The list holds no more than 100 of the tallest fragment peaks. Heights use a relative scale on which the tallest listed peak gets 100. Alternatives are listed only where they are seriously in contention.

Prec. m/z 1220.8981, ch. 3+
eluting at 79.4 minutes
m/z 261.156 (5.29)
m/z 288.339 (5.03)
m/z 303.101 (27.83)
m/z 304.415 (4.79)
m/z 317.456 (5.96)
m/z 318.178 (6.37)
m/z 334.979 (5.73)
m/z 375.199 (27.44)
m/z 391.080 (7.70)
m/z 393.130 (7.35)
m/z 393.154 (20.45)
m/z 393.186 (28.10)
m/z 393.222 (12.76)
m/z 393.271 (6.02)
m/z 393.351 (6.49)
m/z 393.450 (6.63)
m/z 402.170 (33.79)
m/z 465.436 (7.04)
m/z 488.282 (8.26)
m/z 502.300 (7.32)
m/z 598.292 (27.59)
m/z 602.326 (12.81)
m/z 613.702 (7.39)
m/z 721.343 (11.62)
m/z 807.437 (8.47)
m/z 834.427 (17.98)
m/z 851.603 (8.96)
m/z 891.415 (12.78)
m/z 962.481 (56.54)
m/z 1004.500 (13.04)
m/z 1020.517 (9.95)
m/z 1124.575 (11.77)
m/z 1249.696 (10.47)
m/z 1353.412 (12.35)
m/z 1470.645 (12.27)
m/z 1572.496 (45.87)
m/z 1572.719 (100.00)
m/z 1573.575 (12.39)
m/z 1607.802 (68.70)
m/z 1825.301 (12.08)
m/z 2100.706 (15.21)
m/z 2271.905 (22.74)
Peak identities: 261.156 y2, 318.178 y3, 375.199 y4, 488.282 y5, 602.326 y6, 721.343 b5, 834.427 b6, 962.481 b7
Peptide call: NRTWYIQGTC(cam)ATNSSGLFEGLDWLC(cam)QNLGGKN - high
PTMs: carbamidomethylation on C10 and carbamidomethylation on C25
Matched intensity: 19%
Bonds covered: 8 of 31
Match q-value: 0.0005
Stretches of unproven order: N1-Y5, G8-Q26, K31-N32

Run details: Source organism: Schistosoma mansoni. The study maps the proteins of the esophagus and gut of adult Schistosoma mansoni to find vaccine candidates targeted by protective immunity. Dissected esophageal fragments and male heads were compared by shotgun proteomics with the posterior third of the male body, used as a reference proteome for relative quantification. Recorded for this sample: material: esophageal fragment; time: adult, 45 days after mouse infection. The protein sample was treated with trypsin for digestion.